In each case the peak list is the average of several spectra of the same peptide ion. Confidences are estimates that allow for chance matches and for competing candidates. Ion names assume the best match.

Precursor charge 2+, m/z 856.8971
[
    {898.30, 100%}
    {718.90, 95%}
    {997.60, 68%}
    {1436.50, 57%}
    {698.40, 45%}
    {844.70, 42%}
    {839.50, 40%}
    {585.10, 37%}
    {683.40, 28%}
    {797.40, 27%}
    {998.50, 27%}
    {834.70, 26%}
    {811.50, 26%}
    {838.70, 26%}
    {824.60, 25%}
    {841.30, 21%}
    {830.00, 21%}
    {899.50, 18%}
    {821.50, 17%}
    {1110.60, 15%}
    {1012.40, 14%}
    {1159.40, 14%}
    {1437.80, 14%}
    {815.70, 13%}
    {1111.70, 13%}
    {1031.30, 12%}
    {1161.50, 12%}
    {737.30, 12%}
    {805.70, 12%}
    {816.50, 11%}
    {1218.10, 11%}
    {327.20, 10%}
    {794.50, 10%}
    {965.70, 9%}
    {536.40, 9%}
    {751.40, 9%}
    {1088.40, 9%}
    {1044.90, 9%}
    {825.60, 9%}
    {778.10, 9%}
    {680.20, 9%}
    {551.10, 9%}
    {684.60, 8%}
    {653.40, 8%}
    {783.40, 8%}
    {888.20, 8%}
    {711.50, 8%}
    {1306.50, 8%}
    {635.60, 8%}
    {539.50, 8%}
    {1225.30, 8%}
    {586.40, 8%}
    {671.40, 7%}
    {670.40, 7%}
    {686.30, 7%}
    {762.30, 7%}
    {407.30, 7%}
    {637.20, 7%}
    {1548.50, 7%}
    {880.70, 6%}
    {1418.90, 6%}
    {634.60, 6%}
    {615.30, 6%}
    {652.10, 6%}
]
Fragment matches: y7 898.30, y12²⁺ 718.90, y8 997.60, b6-H2O 698.40, b5-H2O 585.10, y5 683.40, b7-H2O 797.40, y8+i 998.50, y6 811.50, y9 1110.60, b9-H2O 1012.40, y9+i 1111.70, y6-NH3 794.50, y4 536.40, y5+i 684.60, b11 1306.50, b5-NH3 586.40, y11²⁺ 670.40, y3 407.30
First choice: EM[+15.9949]PNDIVSQFEM[+15.9949]LK
P(correct): 0.99
Bonds covered: 9 of 13; Protein match: E3 ubiquitin-protein ligase ptr1 (ptr1, O13834); Protein's organism: Schizosaccharomyces pombe

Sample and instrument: Species sampled: Schizosaccharomyces pombe. Fragmentation type: CID. Expect fragment mass errors of up to 0.5 m/z.